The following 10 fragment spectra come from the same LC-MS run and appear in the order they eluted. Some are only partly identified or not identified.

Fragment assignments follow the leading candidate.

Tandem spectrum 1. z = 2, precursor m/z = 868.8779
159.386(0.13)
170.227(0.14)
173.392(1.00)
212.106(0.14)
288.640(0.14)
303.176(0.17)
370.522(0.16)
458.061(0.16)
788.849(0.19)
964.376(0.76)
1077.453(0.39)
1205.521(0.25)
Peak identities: 303.176: y2 +QR, 964.376: y8, 1077.453: y9 +L, 1205.521: y10 +Q
Assignment: STAGNTQLGGDDW[+15.9949]DQR
Reliability: 0.35

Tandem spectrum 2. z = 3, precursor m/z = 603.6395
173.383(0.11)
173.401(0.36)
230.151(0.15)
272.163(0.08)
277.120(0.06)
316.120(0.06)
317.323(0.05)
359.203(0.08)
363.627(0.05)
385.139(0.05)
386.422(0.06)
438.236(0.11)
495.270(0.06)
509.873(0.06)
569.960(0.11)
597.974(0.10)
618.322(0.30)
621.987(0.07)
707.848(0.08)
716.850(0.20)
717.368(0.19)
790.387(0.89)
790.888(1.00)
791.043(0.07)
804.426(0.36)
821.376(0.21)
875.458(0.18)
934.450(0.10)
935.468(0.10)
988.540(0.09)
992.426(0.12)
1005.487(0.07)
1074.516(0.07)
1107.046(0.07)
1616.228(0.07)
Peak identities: 618.322: y5, 359.203: y6++ +V, 804.426: y7 +S, 875.458: y8 +A, 438.236: y8++, 988.540: y9 +L, 716.850: y13++, 790.387: y14++ +F, 569.960: y15+++ +K, 230.151: b2 +TK, 821.376: b7, 934.450: b8 +L, 1005.487: b9 +A, 707.848: y13-H2O++, 1074.516: b10-H2O, 597.974: parent-NH3+++, 272.163: internal-LAS, 277.120: internal-FE, 790.888: y14++ M+1
Assignment: TKFEQ[+0.9840]GELASVDAERK
Reliability: 0.85
Monoisotopic mass: 1807.8952 Da | Error: +0.8 ppm | Stretches of unproven order: E4-E7, D12-K16

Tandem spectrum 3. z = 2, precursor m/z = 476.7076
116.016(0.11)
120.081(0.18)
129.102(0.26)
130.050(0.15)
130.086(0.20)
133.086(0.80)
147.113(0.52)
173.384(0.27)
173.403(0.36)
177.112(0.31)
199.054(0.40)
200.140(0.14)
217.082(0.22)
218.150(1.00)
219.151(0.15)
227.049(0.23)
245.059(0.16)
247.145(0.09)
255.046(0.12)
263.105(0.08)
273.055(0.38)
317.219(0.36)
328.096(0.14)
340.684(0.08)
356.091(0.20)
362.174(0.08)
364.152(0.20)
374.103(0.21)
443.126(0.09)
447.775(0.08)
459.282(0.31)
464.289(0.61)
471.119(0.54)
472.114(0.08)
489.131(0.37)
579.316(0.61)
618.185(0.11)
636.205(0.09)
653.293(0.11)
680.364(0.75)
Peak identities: 147.113: y1 +K, 218.150: y2 +A, 317.219: y3 +V, 464.289: y4 +F, 579.316: y5 +D, 680.364: y6 +T, 340.684: y6++, 273.055: b2 +C[+39.9949]E, 374.103: b3 +T, 489.131: b4 +D, 636.205: b5 +F, 129.102: y1-H2O, 130.086: y1-NH3, 200.140: y2-H2O, 255.046: b2-H2O, 356.091: b3-H2O, 471.119: b4-H2O, 618.185: b5-H2O, 116.016: a1, 245.059: a2, 217.082: internal-TD, 219.151: internal-FV-CO, 247.145: internal-FV, 263.105: internal-DF, 362.174: internal-DFV, 364.152: internal-TDF, 120.081: F immonium
Assignment: C[+39.9949]ETDFVAK
Reliability: 0.75

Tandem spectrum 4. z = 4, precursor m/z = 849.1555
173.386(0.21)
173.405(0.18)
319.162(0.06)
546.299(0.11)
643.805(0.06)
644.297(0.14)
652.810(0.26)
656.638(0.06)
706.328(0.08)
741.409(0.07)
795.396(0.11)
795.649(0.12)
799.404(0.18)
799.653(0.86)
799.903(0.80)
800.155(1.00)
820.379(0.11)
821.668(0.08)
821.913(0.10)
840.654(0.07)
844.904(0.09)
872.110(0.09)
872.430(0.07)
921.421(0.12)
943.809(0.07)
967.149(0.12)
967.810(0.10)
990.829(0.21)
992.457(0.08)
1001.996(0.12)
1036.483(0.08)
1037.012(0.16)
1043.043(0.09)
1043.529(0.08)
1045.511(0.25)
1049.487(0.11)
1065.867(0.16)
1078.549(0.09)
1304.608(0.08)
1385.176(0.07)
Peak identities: 546.299: y6, 706.328: y7 +C[+57.0215], 820.379: y8 +N, 921.421: y9 +T, 992.457: y10 +A, 1049.487: y11 +G, 1304.608: y14 +PGT, 652.810: y14++, 741.409: b14++, 1001.996: b18++, 1045.511: b19++ +S, 643.805: y14-H2O++, 644.297: y14-NH3++, 1036.483: b19-H2O++, 1037.012: b19-NH3++, 844.904: parent-NH3++++
Assignment: NLLTSHGFKLVN[+0.9840]GVMTC[+57.0215]ESPGTGATNC[+57.0215]GAGVSR
Reliability: 0.75
Lower-ranked matches: N[+0.9840]LLTSHGFKLVNGVMTC[+57.0215]ESPGTGATNC[+57.0215]GAGVSR (confidence 0.10)
Too few site-determining ions to place the modification firmly.

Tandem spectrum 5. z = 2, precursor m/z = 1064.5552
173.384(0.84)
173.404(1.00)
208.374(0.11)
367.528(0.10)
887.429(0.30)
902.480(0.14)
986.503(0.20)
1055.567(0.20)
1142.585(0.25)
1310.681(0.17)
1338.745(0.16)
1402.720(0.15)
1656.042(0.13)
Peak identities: 887.429: y9, 986.503: y10 +V, 1142.585: y12 +GV, 1402.720: y14 +IF, 1338.745: b13, 1055.567: parent-H2O++
Assignment: IAGDLQQIFGVVPNGAEGSQK
Reliability: 0.90
Monoisotopic mass: 2127.0960 Da | Error: -0.1 ppm | Stretches of unproven order: I1-Q7, I8-F9, G10-V11, N14-K21

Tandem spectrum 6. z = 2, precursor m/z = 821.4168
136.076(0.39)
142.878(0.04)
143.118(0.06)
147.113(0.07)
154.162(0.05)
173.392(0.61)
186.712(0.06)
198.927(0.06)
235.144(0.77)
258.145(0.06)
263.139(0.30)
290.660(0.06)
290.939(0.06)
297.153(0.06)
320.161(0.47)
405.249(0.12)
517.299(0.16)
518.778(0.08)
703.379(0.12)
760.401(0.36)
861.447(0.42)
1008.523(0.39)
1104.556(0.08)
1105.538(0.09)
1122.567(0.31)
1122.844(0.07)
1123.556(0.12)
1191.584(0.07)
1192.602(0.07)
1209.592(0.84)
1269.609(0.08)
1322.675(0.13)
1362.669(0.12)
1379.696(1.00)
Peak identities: 147.113: y1 +K, 517.299: y4 +QLQ[+0.9840], 703.379: y5 +W, 760.401: y6 +G, 861.447: y7 +T, 1008.523: y8 +F, 1122.567: y9 +N, 1209.592: y10 +S, 1322.675: y11 +L, 1379.696: y12 +G, 263.139: b2 +YV, 320.161: b3 +G, 258.145: y2-H2O, 1104.556: y9-H2O, 1105.538: y9-NH3, 1191.584: y10-H2O, 1362.669: y12-NH3, 235.144: a2, 136.076: Y immonium
Assignment: YVGLSNFTGWQLQ[+0.9840]K
Reliability: 0.65
Lower-ranked matches: YVGLSNFTGWQ[+0.9840]LQK (confidence 0.30)
Too few site-determining ions to place the modification firmly.

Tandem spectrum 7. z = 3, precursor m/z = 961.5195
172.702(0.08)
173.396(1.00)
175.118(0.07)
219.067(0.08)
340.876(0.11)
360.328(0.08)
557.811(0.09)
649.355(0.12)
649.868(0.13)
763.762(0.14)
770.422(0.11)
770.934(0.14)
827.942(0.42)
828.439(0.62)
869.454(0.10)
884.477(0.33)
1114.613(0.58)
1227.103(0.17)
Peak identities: 1114.613: y11, 557.811: y11++, 649.355: b11++, 770.422: b13++ +LE, 827.942: b14++ +D, 884.477: b15++ +L, 828.439: b14++ M+1
Assignment: VTLGIRPEHFFLEDLPNSSGLVVDVK selected as M+1
Reliability: 0.60

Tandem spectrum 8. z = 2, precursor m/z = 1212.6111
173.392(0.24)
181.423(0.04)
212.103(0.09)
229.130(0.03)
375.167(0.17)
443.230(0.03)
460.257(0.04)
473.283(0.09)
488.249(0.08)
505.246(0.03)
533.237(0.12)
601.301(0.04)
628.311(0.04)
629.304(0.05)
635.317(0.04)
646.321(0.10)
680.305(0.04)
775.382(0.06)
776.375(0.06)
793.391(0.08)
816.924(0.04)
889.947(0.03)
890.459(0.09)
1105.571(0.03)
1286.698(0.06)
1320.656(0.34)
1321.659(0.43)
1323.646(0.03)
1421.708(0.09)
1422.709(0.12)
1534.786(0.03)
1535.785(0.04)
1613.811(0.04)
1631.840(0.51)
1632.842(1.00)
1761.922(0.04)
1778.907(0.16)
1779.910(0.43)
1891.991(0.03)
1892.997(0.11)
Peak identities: 473.283: y4, 1320.656: y12, 1421.708: y13 +T, 1534.786: y14 +L, 1631.840: y15 +P, 1778.907: y16 +F, 1891.991: y17 +I, 533.237: b5, 646.321: b6 +I, 793.391: b7 +F, 229.130: y2-NH3, 628.311: b6-H2O, 775.382: b7-H2O, 375.167: internal-PNY, 488.249: internal-PNYI, 635.317: internal-PNYIF, 1321.659: y12 M+1, 1422.709: y13 M+1, 1535.785: y14 M+1
Assignment: ASPNYIFPLTPSTNFSVDNLAR
Reliability: 0.90
Monoisotopic mass: 2423.2121 Da | Error: -1.8 ppm | Stretches of unproven order: A1-Y5, P11-D18, N19-R22

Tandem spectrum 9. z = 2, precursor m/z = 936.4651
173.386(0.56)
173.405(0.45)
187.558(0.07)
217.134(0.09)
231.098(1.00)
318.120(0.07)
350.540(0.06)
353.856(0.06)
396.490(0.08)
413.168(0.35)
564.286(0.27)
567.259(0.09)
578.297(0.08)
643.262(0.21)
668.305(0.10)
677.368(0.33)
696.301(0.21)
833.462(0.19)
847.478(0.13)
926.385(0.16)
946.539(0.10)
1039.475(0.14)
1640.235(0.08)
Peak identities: 231.098: y2 +PD, 643.262: y6, 926.385: y8 +PW, 1039.475: y9 +I, 677.368: b6, 833.462: b8 +GV, 946.539: b9 +I, 413.168: y4-H2O, 564.286: internal-PFYGV, 567.259: internal-PWPDA, 696.301: internal-PWPDAE
Assignment: AVVPFYGVIPWPDAEPD
Reliability: 0.90
Monoisotopic mass: 1870.9142 Da | Error: +0.8 ppm | Stretches of unproven order: A1-Y6, G7-V8, P10-W11, P12-E15, P16-D17

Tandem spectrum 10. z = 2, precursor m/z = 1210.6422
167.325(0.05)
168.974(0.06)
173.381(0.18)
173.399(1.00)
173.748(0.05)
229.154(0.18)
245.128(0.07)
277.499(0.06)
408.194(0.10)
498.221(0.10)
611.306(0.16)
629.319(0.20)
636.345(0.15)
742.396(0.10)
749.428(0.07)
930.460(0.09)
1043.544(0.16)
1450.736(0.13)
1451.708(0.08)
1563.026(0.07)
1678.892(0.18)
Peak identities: 229.154: y2 +PL, 636.345: y5 +PFY, 749.428: y6 +L, 1678.892: y16, 629.319: b6, 742.396: b7 +I, 498.221: b5-H2O, 611.306: b6-H2O, 408.194: internal-PFY
Assignment: SVEAELIPAASNYGVGILPFYPL
Reliability: 0.60

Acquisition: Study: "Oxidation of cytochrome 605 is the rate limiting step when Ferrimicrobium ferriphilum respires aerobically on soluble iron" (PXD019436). The sample comes from Ferrimicrobium acidiphilum DSM 19497. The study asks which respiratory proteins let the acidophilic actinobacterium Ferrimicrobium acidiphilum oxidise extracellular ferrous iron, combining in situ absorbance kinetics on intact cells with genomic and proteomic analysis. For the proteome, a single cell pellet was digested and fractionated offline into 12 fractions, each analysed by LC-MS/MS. enzyme=trypsin. Precursors were fragmented using HCD; instrument: Orbitrap Fusion.